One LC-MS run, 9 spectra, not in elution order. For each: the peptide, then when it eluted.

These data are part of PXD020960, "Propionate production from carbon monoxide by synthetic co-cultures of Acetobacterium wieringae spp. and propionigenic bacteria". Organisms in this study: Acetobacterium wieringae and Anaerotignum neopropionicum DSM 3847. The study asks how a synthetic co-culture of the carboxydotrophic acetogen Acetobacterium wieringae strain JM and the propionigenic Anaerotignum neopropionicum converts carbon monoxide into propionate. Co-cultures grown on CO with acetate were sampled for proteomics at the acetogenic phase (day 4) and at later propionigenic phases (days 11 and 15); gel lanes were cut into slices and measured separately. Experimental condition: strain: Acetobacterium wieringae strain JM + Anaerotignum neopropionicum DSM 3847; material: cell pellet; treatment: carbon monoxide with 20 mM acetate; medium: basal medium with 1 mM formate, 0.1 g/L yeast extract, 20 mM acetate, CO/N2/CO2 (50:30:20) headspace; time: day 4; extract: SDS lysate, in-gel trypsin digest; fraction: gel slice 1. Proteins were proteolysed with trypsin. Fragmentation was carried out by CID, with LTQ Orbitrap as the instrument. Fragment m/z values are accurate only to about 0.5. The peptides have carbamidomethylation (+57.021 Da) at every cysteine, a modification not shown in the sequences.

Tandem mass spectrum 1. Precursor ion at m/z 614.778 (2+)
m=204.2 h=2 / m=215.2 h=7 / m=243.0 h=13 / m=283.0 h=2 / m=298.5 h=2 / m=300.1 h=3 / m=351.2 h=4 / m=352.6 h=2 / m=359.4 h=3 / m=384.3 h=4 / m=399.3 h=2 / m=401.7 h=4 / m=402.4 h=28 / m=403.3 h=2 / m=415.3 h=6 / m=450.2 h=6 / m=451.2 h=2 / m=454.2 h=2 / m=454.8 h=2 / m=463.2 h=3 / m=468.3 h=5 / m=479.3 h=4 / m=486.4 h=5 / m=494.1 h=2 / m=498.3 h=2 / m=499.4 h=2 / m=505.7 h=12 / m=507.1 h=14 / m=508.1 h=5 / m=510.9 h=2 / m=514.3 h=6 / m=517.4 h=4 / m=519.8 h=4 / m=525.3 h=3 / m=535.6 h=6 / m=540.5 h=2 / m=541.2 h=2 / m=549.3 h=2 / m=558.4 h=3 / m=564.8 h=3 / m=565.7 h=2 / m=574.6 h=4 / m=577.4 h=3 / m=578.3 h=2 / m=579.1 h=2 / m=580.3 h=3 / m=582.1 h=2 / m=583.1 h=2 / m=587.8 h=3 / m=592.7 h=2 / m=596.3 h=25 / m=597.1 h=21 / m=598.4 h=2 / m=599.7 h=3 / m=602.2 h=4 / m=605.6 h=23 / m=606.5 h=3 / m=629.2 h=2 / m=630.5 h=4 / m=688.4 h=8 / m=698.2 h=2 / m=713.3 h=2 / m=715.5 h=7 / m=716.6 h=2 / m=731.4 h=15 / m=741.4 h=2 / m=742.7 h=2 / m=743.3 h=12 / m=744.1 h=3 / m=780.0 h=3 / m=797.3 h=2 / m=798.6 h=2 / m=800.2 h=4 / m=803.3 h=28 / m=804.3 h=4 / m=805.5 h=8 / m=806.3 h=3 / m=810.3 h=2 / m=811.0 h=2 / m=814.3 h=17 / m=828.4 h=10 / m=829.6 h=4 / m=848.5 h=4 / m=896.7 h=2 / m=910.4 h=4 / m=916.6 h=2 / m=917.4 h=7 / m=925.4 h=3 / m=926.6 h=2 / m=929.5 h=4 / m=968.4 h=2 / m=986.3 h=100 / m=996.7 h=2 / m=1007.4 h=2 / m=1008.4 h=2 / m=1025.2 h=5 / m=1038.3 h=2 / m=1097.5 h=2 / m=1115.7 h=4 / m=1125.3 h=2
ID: LEGDANDYFGK
Confidence: 99%
Fragment annotation: y2 +GK (204.2), y3 +F (351.2), y4 +Y (514.3), y6 +ND (743.3), y7 +A (814.3), y8 +D (929.5), y9 +G (986.3), b2 +LE (243.0), b3 +G (300.1), b4 +D (415.3), b5 +A (486.4), b5-H2O (468.3), a2 (215.2), precursor-H2O 2+ (605.6), y6 isotope (744.1)
RT (min): 21.9

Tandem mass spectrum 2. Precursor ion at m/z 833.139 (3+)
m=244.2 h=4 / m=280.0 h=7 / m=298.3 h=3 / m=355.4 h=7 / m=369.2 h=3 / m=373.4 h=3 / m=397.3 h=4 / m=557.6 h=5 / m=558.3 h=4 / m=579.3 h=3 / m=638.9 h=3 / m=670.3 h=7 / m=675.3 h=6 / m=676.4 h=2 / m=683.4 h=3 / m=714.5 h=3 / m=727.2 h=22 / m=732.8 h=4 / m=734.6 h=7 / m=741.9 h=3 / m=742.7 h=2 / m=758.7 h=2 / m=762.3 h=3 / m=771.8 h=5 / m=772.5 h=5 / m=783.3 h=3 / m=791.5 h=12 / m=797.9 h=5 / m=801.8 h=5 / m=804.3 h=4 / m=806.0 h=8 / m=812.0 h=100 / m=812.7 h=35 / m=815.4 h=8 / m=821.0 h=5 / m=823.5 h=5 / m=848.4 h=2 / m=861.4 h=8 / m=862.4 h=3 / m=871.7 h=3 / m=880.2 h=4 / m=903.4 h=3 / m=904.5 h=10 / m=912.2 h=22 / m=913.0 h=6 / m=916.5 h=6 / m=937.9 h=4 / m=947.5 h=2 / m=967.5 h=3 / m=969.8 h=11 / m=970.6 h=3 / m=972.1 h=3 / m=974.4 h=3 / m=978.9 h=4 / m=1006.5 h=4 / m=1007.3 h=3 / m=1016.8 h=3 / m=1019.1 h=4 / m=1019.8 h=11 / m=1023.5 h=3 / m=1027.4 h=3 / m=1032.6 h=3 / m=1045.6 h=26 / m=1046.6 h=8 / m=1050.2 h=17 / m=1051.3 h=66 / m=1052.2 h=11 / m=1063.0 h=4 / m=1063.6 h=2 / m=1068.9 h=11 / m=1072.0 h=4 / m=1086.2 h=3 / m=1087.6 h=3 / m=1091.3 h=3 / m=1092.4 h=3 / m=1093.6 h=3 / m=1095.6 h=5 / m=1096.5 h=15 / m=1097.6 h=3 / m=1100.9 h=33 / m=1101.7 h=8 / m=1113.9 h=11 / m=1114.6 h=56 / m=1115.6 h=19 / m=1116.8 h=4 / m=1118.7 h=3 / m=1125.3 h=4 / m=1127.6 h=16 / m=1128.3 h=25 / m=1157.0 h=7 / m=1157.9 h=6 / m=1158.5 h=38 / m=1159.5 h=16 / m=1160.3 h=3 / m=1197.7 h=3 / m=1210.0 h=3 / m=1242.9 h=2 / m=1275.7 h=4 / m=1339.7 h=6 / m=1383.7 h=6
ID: SPIVYDKIELPKPIISM[Oxidation]AIEPK
Confidence: 99%
Fragment annotation: y2 +PK (244.2), y8 (904.5), y10 +PI (1114.6), y11 +K (1242.9), y12 +P (1339.7), y13 2+ +L (727.2), y16 2+ +KIE (912.2), y17 2+ +D (969.8), y18 2+ +Y (1051.3), y19 2+ +V (1100.9), b4 (397.3), b6 +YD (675.3), b8 +KI (916.5), b9 +E (1045.6), b10 +L (1158.5), b12 +PK (1383.7), b18 2+ (1006.5), b20 2+ +IE (1127.6), y10-H2O (1096.5), y14 2+ or y7 (791.5), b6 isotope (676.4), b9 isotope (1046.6), y10 isotope (1115.6), b10 isotope (1159.5)
RT (min): 36.2

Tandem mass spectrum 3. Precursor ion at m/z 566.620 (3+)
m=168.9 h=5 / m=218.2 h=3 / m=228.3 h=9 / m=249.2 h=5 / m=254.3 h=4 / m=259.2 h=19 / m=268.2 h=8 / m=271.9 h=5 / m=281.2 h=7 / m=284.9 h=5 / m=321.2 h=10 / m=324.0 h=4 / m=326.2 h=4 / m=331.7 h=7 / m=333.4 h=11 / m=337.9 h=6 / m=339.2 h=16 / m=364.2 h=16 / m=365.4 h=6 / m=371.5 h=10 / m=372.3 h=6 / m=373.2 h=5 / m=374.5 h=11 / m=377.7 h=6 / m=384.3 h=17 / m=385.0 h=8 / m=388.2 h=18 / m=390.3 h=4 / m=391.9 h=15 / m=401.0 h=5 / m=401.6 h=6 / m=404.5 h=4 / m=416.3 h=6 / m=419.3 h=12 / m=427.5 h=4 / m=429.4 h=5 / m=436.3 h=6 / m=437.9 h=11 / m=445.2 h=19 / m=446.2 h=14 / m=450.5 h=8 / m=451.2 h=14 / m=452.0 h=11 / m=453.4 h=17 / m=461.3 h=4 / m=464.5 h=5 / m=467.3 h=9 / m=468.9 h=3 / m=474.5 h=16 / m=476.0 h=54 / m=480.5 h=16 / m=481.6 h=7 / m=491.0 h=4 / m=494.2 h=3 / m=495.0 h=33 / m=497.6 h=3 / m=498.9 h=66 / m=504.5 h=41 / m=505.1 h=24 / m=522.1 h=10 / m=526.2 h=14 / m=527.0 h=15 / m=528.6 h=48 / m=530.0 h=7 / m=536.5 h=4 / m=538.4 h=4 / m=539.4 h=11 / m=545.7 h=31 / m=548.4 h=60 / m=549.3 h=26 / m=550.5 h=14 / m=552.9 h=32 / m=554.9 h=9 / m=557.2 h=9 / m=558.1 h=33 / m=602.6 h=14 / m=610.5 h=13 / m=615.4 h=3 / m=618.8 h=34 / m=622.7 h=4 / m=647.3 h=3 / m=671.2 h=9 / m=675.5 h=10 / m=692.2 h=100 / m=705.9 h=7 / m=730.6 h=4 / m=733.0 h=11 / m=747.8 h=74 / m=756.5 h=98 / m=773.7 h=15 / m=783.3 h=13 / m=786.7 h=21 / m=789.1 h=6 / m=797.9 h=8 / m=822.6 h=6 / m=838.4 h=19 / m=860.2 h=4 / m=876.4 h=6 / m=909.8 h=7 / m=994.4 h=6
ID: DAEM[Oxidation]LATIVKDYQGK
Confidence: 99%
Fragment annotation: y4 (495.0), y7 2+ +VKD (419.3), y8 2+ +I (476.0), y9 2+ +T (526.2), y11 2+ +LA (618.8), y12 2+ +M[Oxidation] (692.2), y13 2+ +E (756.5), y14 3+ +A (528.6), b6 (647.3), b11 2+ (602.6), b13 2+ +YQ (747.8), b4-H2O (445.2)
RT (min): 32.2

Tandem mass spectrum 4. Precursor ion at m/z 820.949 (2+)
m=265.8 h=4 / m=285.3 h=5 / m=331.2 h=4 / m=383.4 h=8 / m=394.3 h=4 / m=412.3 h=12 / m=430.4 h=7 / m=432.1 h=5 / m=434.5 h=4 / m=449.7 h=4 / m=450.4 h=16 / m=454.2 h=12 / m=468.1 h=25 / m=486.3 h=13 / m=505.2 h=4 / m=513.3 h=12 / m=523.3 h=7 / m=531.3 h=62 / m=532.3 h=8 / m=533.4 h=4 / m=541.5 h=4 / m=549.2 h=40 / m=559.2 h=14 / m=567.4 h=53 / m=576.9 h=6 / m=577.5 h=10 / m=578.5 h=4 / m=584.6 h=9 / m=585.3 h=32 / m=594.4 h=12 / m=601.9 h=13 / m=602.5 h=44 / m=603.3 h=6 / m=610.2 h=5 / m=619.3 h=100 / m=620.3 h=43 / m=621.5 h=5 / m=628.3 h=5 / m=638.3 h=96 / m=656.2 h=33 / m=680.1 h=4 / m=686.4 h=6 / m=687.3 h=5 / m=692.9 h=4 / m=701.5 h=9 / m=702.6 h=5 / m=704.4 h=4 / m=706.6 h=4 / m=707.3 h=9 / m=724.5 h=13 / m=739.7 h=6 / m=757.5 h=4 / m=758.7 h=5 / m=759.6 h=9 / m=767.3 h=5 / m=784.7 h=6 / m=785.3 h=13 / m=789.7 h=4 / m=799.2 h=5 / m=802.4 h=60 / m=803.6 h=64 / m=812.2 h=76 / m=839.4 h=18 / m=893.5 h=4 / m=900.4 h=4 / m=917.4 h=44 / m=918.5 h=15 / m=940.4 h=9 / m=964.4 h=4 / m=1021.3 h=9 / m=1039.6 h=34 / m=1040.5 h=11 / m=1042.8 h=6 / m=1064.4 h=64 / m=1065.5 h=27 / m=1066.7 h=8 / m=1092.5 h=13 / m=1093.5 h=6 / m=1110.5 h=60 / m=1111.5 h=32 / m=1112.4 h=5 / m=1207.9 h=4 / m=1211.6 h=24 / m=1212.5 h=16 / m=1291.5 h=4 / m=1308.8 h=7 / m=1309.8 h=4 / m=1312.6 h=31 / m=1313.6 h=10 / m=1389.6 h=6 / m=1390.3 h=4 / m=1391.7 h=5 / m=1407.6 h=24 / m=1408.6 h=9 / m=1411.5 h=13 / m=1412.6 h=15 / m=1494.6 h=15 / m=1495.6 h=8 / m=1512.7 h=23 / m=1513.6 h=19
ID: KTVTFFDTVAPTVSK
Confidence: 99%
Fragment annotation: y5 (531.3), y6 +A (602.5), y7 +V (701.5), y8 +T (802.4), y9 +D (917.4), y10 +F (1064.4), y11 +F (1211.6), y12 +T (1312.6), y13 +V (1411.5), y14 +T (1512.7), b4 (430.4), b5 +F (577.5), b6 +F (724.5), b7 +D (839.4), b8 +T (940.4), b9 +V (1039.6), b10 +A (1110.5), b12 +PT (1308.8), b13 +V (1407.6), b14 +S (1494.6), y5-H2O (513.3), y8-NH3 (785.3), y9-NH3 (900.4), y9-H2O 2+ (450.4), b4-H2O (412.3), b5-H2O (559.2), b6-NH3 (707.3), b10-H2O (1092.5), b13-H2O (1389.6), precursor-H2O 2+ (812.2), y5 isotope (532.3), b5 isotope (578.5), y7 isotope (702.6), y9 isotope (918.5), b9 isotope (1040.5), y10 isotope (1065.5), b10 isotope (1111.5), y11 isotope (1212.5), b12 isotope (1309.8), y12 isotope (1313.6), b13 isotope (1408.6), b14 isotope (1495.6), y14 isotope (1513.6)
RT (min): 31.7

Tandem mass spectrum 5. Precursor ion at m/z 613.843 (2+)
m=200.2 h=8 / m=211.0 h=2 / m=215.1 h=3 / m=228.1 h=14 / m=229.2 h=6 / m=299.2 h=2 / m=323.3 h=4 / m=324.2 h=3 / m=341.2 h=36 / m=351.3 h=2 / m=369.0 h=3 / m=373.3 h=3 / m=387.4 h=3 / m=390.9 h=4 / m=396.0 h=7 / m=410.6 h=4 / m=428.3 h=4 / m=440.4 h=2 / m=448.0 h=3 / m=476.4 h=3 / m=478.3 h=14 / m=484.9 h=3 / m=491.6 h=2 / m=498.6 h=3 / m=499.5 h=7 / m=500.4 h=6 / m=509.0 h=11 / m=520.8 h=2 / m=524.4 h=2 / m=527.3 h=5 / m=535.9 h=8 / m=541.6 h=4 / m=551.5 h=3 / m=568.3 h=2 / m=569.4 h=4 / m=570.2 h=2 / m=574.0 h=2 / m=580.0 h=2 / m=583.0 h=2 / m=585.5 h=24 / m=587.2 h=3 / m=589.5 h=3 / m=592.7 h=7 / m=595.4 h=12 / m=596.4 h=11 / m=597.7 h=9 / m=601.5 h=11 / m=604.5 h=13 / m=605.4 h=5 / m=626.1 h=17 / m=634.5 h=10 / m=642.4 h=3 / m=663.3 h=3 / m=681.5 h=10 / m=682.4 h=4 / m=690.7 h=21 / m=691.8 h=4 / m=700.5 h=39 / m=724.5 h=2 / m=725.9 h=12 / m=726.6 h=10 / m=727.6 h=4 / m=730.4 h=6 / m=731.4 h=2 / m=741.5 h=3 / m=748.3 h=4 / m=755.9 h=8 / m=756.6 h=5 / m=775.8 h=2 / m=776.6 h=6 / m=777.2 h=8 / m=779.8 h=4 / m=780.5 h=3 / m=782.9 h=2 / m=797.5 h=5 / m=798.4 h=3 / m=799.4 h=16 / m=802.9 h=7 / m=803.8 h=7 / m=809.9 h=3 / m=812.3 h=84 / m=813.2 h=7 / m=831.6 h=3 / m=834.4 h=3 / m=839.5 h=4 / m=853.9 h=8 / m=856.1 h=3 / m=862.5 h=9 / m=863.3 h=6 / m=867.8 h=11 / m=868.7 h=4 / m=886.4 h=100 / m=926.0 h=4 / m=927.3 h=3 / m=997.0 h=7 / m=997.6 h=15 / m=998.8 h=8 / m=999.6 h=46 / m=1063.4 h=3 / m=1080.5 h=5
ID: NLISVDPNNLK
Confidence: 99%
Fragment annotation: y5 (585.5), y6 +D (700.5), y7 +V (799.4), y8 +S (886.4), y9 +I (999.6), b2 +NL (228.1), b3 +I (341.2), b4 +S (428.3), b5 +V (527.3), b6 +D (642.4), b10 (1080.5), y5-NH3 (568.3), b3-H2O (323.3), a2 (200.2)
RT (min): 27.9

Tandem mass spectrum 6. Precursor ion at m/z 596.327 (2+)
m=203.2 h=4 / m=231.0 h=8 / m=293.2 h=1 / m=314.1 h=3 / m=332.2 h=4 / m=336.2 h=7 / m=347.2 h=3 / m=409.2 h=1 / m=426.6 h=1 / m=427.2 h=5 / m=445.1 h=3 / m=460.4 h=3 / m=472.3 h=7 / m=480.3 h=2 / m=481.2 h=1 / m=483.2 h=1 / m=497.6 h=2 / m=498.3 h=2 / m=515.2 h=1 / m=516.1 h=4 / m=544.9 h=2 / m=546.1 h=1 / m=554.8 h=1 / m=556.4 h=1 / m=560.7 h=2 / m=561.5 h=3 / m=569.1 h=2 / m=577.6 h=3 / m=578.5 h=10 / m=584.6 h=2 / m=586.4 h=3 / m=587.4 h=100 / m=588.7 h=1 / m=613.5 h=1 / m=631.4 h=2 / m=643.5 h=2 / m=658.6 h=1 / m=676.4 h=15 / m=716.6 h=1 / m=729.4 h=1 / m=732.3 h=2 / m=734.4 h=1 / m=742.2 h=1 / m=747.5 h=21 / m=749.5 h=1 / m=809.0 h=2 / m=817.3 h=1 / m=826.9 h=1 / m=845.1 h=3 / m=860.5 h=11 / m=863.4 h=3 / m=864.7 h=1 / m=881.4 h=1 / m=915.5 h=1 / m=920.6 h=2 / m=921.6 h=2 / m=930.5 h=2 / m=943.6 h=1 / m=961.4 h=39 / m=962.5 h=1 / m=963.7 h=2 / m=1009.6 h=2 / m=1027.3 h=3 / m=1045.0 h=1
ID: TETLADTITVK
Confidence: 99%
Fragment annotation: y3 +TVK (347.2), y4 +I (460.4), y5 +T (561.5), y6 +D (676.4), y7 +A (747.5), y8 +L (860.5), y9 +T (961.4), b2 +TE (231.0), b3 +T (332.2), b4 +L (445.1), b5 +A (516.1), b3-H2O (314.1), b4-H2O (427.2), b5-H2O (498.3), a2 (203.2), precursor-H2O 2+ (587.4), y9 isotope (962.5)
RT (min): 25.4

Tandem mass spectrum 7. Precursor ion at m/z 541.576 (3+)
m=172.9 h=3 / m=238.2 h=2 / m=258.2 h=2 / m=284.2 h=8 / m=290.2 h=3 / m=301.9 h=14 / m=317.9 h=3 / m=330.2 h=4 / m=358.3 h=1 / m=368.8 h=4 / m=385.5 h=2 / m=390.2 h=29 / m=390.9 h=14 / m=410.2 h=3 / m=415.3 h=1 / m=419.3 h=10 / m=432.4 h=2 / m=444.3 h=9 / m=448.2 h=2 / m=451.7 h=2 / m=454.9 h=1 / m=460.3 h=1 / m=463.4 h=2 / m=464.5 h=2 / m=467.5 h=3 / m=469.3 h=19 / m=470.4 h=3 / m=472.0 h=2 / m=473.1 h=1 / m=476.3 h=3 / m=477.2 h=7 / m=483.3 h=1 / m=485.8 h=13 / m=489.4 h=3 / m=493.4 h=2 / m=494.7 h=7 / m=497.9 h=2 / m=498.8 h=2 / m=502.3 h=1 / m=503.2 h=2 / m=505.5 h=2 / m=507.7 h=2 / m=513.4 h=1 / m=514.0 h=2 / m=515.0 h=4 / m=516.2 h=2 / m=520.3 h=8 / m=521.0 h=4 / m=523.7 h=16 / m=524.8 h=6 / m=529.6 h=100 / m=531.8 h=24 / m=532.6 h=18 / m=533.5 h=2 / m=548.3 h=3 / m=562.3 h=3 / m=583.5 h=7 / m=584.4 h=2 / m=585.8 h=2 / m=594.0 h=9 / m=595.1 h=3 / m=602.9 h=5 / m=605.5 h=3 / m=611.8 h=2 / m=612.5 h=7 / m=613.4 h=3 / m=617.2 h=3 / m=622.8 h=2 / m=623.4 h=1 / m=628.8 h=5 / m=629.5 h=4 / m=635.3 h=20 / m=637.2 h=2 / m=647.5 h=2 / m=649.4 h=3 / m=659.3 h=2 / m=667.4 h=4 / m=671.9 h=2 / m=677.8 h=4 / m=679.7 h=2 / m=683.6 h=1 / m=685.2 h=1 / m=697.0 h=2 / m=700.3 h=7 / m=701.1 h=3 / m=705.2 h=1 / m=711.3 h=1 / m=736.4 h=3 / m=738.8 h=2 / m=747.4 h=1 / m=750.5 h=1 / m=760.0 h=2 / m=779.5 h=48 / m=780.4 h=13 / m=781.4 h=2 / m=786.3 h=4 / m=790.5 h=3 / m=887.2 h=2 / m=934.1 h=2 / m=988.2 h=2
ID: GAEKGDLDTTSEEDR
Confidence: 99%
Fragment annotation: y2 +DR (290.2), y4 +EE (548.3), y5 +S (635.3), y6 +T (736.4), b3 +GAE (258.2), b8 (786.3), b9 2+ +T (444.3), b10 2+ +T (494.7), b12 2+ +SE (602.9), b13 2+ +E (667.4), y5-H2O (617.2), b10-H2O 2+ (485.8), b12-H2O 2+ (594.0), y3 or y7 2+ (419.3), b11-H2O 2+ or b11-NH3 2+ (529.6)
RT (min): 10.7

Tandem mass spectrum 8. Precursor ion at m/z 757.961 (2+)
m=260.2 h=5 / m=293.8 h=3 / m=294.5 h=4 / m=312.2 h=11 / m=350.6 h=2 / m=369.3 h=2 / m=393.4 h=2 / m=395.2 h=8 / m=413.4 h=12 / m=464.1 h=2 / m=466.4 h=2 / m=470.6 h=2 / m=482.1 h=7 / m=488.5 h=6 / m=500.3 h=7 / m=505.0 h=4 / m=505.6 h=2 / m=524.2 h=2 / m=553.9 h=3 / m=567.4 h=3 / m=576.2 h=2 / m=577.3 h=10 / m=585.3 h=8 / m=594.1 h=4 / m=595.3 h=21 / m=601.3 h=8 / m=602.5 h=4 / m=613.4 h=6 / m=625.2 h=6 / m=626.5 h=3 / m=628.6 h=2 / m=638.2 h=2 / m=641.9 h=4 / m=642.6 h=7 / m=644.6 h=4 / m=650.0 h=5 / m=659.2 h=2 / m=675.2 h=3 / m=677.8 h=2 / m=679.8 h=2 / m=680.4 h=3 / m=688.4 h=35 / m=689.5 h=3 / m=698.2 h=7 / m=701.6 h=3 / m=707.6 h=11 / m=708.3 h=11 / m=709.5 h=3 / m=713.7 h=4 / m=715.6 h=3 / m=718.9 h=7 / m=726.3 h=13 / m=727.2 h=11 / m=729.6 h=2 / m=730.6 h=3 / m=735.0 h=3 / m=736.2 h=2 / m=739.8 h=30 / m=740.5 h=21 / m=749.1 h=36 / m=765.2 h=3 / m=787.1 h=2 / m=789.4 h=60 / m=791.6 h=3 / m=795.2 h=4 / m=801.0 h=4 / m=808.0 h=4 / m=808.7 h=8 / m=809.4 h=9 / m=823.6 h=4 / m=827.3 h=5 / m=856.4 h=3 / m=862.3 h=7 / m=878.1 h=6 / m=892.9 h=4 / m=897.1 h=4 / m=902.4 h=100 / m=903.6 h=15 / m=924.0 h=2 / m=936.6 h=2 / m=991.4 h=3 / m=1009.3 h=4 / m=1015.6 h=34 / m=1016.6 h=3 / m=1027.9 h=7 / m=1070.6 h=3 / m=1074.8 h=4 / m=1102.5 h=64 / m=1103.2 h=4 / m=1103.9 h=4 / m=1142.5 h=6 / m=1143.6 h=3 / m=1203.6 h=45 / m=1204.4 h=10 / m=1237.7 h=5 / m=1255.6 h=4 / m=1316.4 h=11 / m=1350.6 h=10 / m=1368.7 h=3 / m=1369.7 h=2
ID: TPLTSIITSIDLLK
Confidence: 99%
Fragment annotation: y2 +LK (260.2), y5 +IDL (601.3), y6 +S (688.4), y7 +T (789.4), y8 +I (902.4), y9 +I (1015.6), y10 +S (1102.5), y11 +T (1203.6), y13 2+ +PL (707.6), b3 +TPL (312.2), b5 +TS (500.3), b6 +I (613.4), b7 +I (726.3), b11 (1142.5), b12 +L (1255.6), b13 +L (1368.7), b6-H2O (595.3), b7-H2O (708.3), b8-H2O (809.4), b12-H2O (1237.7), b13-H2O (1350.6), a6 (585.3), b4-H2O or y7 2+ (395.2), precursor-H2O 2+ (749.1), y6 isotope (689.5), b7-H2O isotope (709.5), y8 isotope (903.6), y9 isotope (1016.6), b11 isotope (1143.6), y11 isotope (1204.4), b13 isotope (1369.7)
RT (min): 57.1

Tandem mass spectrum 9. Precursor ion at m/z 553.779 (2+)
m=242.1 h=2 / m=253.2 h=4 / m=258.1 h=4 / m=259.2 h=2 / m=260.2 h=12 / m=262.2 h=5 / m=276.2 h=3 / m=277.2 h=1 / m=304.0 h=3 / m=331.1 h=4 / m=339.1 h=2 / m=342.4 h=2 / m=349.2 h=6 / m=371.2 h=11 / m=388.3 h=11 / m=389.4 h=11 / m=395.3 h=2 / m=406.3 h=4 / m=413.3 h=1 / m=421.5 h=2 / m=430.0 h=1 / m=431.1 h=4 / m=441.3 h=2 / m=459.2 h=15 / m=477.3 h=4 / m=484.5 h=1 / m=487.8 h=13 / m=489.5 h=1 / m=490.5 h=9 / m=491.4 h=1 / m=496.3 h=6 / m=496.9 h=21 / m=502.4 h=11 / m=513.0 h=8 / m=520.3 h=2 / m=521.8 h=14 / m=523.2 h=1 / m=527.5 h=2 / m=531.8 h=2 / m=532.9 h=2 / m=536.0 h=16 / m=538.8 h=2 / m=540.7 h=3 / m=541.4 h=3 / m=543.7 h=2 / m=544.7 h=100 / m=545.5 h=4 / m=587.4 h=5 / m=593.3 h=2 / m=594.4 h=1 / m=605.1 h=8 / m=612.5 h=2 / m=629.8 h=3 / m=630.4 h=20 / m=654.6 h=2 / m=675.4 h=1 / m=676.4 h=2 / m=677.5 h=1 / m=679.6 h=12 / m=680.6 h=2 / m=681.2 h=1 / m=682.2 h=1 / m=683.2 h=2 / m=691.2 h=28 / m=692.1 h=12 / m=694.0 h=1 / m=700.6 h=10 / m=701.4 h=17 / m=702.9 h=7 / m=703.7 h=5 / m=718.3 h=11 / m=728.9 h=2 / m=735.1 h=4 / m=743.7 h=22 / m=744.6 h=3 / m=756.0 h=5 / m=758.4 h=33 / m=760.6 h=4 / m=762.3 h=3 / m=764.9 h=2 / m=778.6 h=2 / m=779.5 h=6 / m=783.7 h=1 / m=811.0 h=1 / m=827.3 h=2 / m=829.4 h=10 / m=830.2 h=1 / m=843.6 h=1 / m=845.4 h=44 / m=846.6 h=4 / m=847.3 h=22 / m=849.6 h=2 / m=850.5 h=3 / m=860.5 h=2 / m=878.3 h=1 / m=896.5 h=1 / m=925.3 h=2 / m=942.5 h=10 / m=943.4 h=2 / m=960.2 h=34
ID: GGM[Oxidation]SGAQLEIK
Confidence: 99%
Fragment annotation: y2 +IK (260.2), y3 +E (389.4), y4 +L (502.4), y5 +Q (630.4), y6 +A (701.4), y7 +G (758.4), y8 +S (845.4), y9 2+ +M[Oxidation] (496.9), b3 +GGM[Oxidation] (262.2), b4 +S (349.2), b5 +G (406.3), b6 +A (477.3), b7 +Q (605.1), b8 +L (718.3), b9 +E (847.3), b10 +I (960.2), y2-H2O (242.1), b4-H2O (331.1), b5-H2O (388.3), b6-H2O (459.2), b9-H2O (829.4), b10-H2O (942.5), precursor-H2O 2+ (544.7)
RT (min): 16.6